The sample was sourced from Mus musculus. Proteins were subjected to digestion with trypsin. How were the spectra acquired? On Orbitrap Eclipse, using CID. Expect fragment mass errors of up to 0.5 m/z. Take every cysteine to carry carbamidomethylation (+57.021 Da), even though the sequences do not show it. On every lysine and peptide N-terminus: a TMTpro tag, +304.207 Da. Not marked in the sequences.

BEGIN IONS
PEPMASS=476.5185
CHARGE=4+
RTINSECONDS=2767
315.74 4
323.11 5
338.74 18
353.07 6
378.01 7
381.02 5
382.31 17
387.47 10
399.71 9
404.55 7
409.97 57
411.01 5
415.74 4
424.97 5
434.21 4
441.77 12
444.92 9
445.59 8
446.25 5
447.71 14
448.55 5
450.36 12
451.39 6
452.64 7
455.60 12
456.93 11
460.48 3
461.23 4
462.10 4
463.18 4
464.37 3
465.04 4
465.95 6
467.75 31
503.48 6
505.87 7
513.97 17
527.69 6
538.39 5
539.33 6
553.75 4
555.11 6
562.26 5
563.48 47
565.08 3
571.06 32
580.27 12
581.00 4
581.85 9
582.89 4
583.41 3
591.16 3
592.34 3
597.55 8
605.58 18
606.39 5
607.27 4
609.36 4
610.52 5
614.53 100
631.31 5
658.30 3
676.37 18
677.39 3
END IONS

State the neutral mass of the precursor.
Neutral mass: 1902.045 Da; formula: (m/z − 1.00728) × 4.

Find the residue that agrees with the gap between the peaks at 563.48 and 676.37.
gap=112.89; residue=leucine or isoleucine (L/I); residue mass=113.08

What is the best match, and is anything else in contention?
EEISNNNPHLK
Probability correct: 98%

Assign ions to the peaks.
614.53,y8²⁺
409.97,y8³⁺
563.48,b2
571.06,y7²⁺
676.37,b3
513.97,y6²⁺
456.93,y5²⁺
399.71,y4²⁺
677.39,b3+i

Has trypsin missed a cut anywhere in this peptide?
No site was missed.

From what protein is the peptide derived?
GrpE protein homolog 1, mitochondrial (Grpel1, Q99LP6), residues 128 to 138.

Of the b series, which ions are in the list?
b2 and b3.